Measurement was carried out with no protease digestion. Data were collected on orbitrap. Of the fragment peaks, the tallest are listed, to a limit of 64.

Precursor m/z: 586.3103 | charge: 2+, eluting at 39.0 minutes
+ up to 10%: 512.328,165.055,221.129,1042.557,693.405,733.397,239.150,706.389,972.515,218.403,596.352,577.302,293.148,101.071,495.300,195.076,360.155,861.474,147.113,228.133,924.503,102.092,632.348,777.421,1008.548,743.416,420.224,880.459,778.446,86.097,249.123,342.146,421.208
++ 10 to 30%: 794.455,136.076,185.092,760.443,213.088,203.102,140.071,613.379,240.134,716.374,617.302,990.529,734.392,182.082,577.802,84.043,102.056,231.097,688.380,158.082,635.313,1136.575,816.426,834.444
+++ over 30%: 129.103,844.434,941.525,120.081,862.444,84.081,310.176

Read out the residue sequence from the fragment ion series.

The precursor appears at m/z 586.3103 with charge 2+; its neutral mass is 1170.606 Da.

Stepping through the y ions from the C-terminus, beginning from water plus a proton (19.018):
y1 182.082: +163.064 = Y
y2 310.176: +128.094 = K
y 693.405: +383.229 = an open gap
y 794.455: +101.050 = T
y 941.525: +147.070 = F
y 1042.557: +101.032 = T
The last y ion falls 129.06 short of MH+, which corresponds to E

The b-ion series, read from the N-terminus, with a start of 1.007 (one proton):
b2 231.097: +230.090 = a mass that would fit E + T, or M + V
b 635.313: +404.216 = an open gap
b 734.392: +99.079 = V
b 862.444: +128.052 = Q
b 990.529: +128.085 = K
From the last b ion to the whole peptide (MH+ - H2O): 163.07 = Y

Given the precursor mass, the b ion at 635.313 and the y ion at 693.405 break bonds that are 156.10 apart: R

The match is ETFTRVQKY (calculated mass 1170.603 Da).

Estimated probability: 99%
Peak labels:
| m/z | ion |
|---|---|
| 84.043 | imm(E-H2O) |
| 84.081 | imm(K-NH3) |
| 101.071 | imm(Q) |
| 102.056 | a(1) |
| 120.081 | imm(F) |
| 136.076 | imm(Y) |
| 182.082 | y(1) |
| 203.102 | a(2) |
| 213.088 | b(2)-H2O |
| 221.129 | internal TF-CO |
| 228.133 | internal VQ |
| 231.097 | b(2) |
| 249.123 | internal TF |
| 293.148 | y(2)-NH3 |
| 310.176 | y(2) |
| 360.155 | b(3)-H2O |
| 420.224 | y(3)-H2O |
| 421.208 | y(3)-NH3 |
| 512.328 | internal RVQK |
| 577.302 | parent-H2O^2 |
| 577.802 | parent-NH3^2 |
| 617.302 | b(5)-H2O |
| 635.313 | b(5) |
| 693.405 | y(5) |
| 706.389 | a(6) |
| 716.374 | b(6)-H2O |
| 734.392 | b(6) |
| 777.421 | y(6)-NH3 |
| 794.455 | y(6) |
| 834.444 | a(7) |
| 844.434 | b(7)-H2O |
| 862.444 | b(7) |
| 924.503 | y(7)-NH3 |
| 941.525 | y(7) |
| 972.515 | b(8)-H2O |
| 990.529 | b(8) |
| 1042.557 | y(8) |